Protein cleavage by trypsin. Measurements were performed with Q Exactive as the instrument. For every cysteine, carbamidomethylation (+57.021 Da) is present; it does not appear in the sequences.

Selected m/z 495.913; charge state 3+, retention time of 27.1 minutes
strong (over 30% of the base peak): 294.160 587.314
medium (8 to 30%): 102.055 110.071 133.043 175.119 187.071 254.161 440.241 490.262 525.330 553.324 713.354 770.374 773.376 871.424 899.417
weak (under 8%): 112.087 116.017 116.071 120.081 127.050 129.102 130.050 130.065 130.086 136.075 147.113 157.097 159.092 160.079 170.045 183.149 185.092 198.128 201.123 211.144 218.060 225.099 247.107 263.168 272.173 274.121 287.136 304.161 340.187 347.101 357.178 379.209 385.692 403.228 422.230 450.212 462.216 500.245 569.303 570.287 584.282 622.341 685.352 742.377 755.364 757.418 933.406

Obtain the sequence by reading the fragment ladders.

With m/z 495.913 and charge 3+, the precursor has a neutral mass of 1484.717 Da.

Reading from the C-terminal end, the y series starts at water plus a proton (19.018):
y1 175.119: +156.101 = R
y2 304.161: +129.042 = E
y3 403.228: +99.067 = V
y4 490.262: +87.034 = S
y5 587.314: +97.052 = P
y ion 773.376: +186.062 = a gap consistent with W, or A + D, or E + G
y ion 933.406: +160.030 = C(+57.02)
MH+ - last y ion: 552.32 = residues left unassigned

The b series goes from the N-terminus, and its starting value is a proton (1.007):
b2 254.161: +253.154 = a gap consistent with P + R
b3 440.241: +186.080 = W
b4 553.324: +113.083 = L/I
b5 713.354: +160.030 = C(+57.02)
b6 770.374: +57.020 = G
b7 899.417: +129.043 = E

Sequence with mass gaps: <253.154>WLCGEPSVER. L = Leu or Ile.

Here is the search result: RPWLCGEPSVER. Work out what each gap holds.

253.154: RP, 253.154 by calculation
Calculated mass 1484.719 Da; observed 1484.717 Da.

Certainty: secure
Peak assignments: 175.119 is y1; 304.161 is y2; 403.228 is y3; 490.262 is y4; 587.314 is y5; 294.160 is y5^2+; 773.376 is y7; 933.406 is y8; 254.161 is b2; 440.241 is b3; 553.324 is b4; 713.354 is b5; 357.178 is b5^2+; 770.374 is b6; 385.692 is b6^2+; 899.417 is b7; 450.212 is b7^2+; 287.136 is y2-NH3; 569.303 is y5-H2O; 570.287 is y5-NH3; 755.364 is y7-H2O; 422.230 is b3-H2O; 525.330 is a4; 742.377 is a6; 871.424 is a7; 157.097 is int. PS-CO; 185.092 is int. PS; 187.071 is int. GE; 218.060 is int. CG; 274.121 is int. LC; 347.101 is int. CGE; 102.055 is imm E; 112.087 is imm R-NH3; 133.043 is imm C(cam); 159.092 is imm W